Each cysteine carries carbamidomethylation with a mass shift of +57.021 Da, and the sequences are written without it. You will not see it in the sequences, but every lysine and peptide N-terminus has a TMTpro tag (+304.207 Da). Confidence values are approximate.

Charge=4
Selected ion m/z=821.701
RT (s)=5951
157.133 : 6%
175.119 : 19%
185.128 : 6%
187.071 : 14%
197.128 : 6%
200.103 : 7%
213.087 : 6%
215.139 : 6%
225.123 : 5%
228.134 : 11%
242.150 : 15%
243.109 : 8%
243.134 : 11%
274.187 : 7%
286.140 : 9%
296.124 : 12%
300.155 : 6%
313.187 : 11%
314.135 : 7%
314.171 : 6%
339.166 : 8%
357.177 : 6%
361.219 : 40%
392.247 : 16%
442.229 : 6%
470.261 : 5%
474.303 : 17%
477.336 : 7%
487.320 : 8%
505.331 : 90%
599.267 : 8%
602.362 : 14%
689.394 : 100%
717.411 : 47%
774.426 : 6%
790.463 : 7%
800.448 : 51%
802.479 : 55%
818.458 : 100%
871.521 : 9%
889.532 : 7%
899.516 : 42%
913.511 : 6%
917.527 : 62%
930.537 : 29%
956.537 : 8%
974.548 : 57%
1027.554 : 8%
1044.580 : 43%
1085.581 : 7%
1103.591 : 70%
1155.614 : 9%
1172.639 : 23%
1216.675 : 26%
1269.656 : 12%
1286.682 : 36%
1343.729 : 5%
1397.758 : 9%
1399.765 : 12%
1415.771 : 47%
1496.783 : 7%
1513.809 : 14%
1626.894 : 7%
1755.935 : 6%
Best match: SIPDTVGELQAIELNLNQNQISQISVR, probability 0.99
Molecular formula: C135[13C]7H240N38[15N]2O48 | Matched intensity: 97% | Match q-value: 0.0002 | Organism: Rattus norvegicus | Precursor neutral mass: 3282.775 Da | Order not fixed by the main ion series: P3-D4, Q10-A11
Fragment ions: 175.119 y1; 274.187 y2; 361.219 y3; 474.303 y4; 602.362 y5; 689.394 y6; 802.479 y7; 930.537 y8; 1044.580 y9; 1172.639 y10; 1286.682 y11; 1399.765 y12; 1513.809 y13; 1626.894 y14; 1755.935 y15; 392.247 b1; 505.331 b2; 717.411 b4; 818.458 b5; 917.527 b6; 974.548 b7; 1103.591 b8; 1216.675 b9; 1415.771 b11; 913.511 y8-NH3; 1027.554 y9-NH3; 1269.656 y11-NH3; 1496.783 y13-NH3; 487.320 b2-H2O; 800.448 b5-H2O; 899.516 b6-H2O; 956.537 b7-H2O; 1085.581 b8-H2O; 1397.758 b11-H2O; 477.336 a2; 790.463 a5; 889.532 a6; 157.133 internal AI-CO; 185.128 internal AI; 187.071 internal GE; 200.103 internal QA; 213.087 internal PD; 215.139 internal EL-CO; 225.123 internal EL-H2O; 228.134 internal LN; 242.150 internal LQ; 243.109 internal NQ; 243.134 internal EL; 286.140 internal VGE; 296.124 internal PDT-H2O; 300.155 internal GEL; 313.187 internal LQA; 314.135 internal PDT; 314.171 internal AIE; 339.166 internal ELN-H2O; 357.177 internal ELN; 442.229 internal ELQA; 470.261 internal IELN; 599.267 internal PDTVGE

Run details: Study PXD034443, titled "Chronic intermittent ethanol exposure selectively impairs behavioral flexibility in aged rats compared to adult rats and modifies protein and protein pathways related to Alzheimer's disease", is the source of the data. Organism(s): Rattus norvegicus. Recorded for this sample: material: hippocampus; time: aged (70 weeks old at start); tmt mix: ethanol gavage and water gavage rats; fraction: 1. Proteins were digested with trypsin. Instrument of acquisition: Q Exactive HF.